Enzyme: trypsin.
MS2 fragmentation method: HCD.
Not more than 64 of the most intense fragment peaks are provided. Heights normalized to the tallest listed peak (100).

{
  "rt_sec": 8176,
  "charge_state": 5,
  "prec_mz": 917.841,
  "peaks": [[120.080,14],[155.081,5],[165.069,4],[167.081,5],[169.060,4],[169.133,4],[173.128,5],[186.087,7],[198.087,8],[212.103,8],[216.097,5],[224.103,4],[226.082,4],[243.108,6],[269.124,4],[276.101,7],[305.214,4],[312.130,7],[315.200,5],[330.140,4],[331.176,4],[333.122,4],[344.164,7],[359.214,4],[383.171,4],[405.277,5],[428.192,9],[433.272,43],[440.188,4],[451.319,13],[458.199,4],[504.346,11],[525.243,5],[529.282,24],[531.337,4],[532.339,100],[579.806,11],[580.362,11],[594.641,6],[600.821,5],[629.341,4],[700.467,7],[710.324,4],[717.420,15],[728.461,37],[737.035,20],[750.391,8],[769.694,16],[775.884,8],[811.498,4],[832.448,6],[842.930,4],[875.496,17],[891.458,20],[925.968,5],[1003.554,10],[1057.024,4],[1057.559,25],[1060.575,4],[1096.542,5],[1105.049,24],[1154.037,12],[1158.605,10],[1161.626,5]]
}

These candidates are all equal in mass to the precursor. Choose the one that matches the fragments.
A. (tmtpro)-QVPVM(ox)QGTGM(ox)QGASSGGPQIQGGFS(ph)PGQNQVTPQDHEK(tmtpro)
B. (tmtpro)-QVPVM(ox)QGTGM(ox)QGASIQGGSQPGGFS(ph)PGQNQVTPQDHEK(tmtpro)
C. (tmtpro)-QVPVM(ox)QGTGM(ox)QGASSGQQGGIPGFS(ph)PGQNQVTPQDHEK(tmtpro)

B fits best. b and y ions matched in the spectrum: 21 for A, 23 for B and 21 for C.

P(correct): 98%
Peak assignments: {"y1 +K(tmtpro)": 451.319, "y2 +E": 580.362, "y3 +H": 717.420, "y3^2+": 359.214, "y4 +D": 832.448, "y6 +PQ": 1057.559, "y6^2+": 529.282, "y7 +T": 1158.605, "y7^2+": 579.806, "y8^2+ +V": 629.341, "y10^2+ +NQ": 750.391, "y12^2+ +GQ": 842.930, "y13^2+ +P": 891.458, "y13^3+": 594.641, "y18^2+": 1154.037, "y18^3+": 769.694, "b1 +(tmtpro)-Q": 433.272, "b2 +V": 532.339, "b4 +PV": 728.461, "b5 +M(ox)": 875.496, "b6 +Q": 1003.554, "b7 +G": 1060.575, "b8 +T": 1161.626, "y14-H3PO4^2+": 925.968, "y18-H3PO4^2+": 1105.049, "b5-CH4SO": 811.498, "a1": 405.277, "a2": 504.346, "a4": 700.467, "internal PG": 155.081, "internal QG": 186.087, "internal SQ-H2O": 198.087, "internal PGG": 212.103, "internal SQ": 216.097, "internal QN": 243.108, "internal M(ox)Q": 276.101, "internal QGGS": 330.140, "internal M(ox)QG": 333.122, "internal PVM(ox)": 344.164, "internal PGQNQ": 525.243, "immonium F": 120.080, "intact tag": 305.214}